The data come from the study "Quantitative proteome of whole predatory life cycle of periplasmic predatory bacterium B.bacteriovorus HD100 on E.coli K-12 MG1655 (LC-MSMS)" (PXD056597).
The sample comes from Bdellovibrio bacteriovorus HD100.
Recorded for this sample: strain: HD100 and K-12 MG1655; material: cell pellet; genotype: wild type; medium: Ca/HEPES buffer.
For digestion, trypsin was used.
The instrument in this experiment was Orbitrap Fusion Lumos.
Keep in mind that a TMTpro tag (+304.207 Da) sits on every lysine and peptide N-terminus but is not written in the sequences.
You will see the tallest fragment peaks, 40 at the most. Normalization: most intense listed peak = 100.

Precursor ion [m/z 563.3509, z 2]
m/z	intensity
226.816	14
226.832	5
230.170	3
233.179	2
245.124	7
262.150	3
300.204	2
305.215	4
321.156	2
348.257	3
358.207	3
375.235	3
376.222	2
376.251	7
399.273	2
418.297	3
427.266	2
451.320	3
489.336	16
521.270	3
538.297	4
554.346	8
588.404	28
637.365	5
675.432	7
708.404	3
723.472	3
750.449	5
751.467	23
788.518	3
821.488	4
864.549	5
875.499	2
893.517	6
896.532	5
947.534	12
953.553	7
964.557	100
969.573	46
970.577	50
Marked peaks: 262.150 y2 +SR, 375.235 y3 +L, 538.297 y4 +Y, 637.365 y5 +V, 750.449 y6 +L, 376.251 b1 +A, 489.336 b2 +L, 588.404 b3 +V, 751.467 b4 +Y, 864.549 b5 +L, 245.124 y2-NH3, 358.207 y3-NH3, 521.270 y4-NH3, 348.257 a1, 723.472 a4, 554.346 parent-H2O^2+, 376.222 internal LVY, 305.215 intact tag
Possible identities: {"ALVYLSR": "99%"}
PTMs: only the fixed ones; Molecular formula: C46[13C]7H89N11[15N]2O13; Theoretical neutral mass: 1124.6878 Da; Precursor error: -0.5 ppm; Matched intensity: 31%; Bond coverage: 5 of 6; Taxon: Bdellovibrio bacteriovorus; Stretches of unproven order: S6-R7